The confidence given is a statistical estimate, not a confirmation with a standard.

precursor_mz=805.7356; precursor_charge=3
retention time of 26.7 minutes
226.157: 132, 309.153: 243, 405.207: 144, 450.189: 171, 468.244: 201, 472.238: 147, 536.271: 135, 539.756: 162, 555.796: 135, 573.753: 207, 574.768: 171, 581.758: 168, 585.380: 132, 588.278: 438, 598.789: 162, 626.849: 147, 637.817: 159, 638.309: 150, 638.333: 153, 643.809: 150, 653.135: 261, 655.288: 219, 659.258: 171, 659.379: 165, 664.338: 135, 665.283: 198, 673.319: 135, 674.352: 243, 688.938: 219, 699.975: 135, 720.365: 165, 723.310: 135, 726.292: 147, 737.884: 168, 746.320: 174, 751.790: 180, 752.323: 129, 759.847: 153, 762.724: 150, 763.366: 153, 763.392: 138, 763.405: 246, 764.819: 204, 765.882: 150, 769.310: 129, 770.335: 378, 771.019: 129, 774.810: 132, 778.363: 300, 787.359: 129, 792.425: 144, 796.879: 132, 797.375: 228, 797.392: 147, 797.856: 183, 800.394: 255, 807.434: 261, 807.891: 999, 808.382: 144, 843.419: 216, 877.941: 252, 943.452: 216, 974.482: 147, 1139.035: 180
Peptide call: unassigned

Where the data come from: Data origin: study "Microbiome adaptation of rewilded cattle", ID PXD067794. This sample is of Bos taurus origin. The study examines the gut microbiome of a herd of rewilded cattle foraging on forest plants, grasses and seaweeds, using metagenomics, metaproteomics and plant DNA sequencing. Faecal samples from one collection period were analysed by metaproteomics to see which forages are digested and how microbial functions look. Microbial cells washed off faeces with tert-butanol/Tween buffer, bead-beaten in SDS lysis buffer, cleaned by SDS-PAGE, in-gel trypsin digestion; nano-LC-MS/MS on a timsTOF Pro. Sample details: material: feces; setting: rewilded free-ranging herd, forest and coastal foraging; extract: microbial cell protein, in-gel tryptic digest. The proteins underwent trypsin digestion. The instrument was timsTOF Pro.